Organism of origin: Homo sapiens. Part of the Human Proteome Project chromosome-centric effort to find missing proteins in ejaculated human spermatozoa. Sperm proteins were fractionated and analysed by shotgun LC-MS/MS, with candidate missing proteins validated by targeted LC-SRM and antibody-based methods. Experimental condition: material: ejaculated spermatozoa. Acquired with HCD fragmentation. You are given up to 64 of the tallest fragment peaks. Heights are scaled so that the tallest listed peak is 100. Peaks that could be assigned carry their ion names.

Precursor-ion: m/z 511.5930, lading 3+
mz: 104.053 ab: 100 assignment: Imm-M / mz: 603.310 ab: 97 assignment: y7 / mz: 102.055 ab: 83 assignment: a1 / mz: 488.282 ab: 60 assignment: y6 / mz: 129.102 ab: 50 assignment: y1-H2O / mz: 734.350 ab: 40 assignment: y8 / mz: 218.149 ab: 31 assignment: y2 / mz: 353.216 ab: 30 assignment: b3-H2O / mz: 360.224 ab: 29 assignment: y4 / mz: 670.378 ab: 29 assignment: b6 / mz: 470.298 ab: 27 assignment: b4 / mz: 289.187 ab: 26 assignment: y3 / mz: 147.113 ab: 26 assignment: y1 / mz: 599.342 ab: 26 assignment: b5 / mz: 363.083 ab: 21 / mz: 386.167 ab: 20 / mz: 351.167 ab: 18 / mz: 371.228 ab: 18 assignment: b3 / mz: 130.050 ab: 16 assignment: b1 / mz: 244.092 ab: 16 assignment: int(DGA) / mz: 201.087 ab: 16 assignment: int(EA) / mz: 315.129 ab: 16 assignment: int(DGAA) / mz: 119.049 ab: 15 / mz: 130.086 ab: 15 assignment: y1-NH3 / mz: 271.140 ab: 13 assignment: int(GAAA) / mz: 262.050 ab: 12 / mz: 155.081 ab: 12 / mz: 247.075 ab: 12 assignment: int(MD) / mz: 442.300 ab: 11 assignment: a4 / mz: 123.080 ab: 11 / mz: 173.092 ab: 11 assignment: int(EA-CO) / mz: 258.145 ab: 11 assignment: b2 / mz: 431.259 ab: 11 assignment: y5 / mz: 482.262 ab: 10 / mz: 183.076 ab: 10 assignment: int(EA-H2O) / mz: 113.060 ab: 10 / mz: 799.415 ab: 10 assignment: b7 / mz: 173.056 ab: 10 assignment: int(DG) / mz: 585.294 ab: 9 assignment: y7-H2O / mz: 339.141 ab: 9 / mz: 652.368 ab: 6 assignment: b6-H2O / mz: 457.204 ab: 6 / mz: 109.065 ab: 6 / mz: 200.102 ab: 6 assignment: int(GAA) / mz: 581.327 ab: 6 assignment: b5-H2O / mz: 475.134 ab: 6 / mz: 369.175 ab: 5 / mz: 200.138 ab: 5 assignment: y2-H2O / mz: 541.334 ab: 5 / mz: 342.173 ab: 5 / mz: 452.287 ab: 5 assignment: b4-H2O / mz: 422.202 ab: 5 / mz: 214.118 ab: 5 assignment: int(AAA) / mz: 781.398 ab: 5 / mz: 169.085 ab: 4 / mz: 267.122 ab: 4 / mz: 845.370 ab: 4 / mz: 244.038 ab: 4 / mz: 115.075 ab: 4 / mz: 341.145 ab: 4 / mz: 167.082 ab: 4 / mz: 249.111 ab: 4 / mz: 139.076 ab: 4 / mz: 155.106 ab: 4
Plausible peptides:
#1 (ac)-SKLVEAEMDGAAAAK, 99%
Elemental formula: C64H109N17O24S
Intensity explained: 80%
Backbone bonds with an ion: 14 of 14
Organism: Homo sapiens
Precursor neutral mass: 1531.757 Da
Order not fixed by the main ion series: none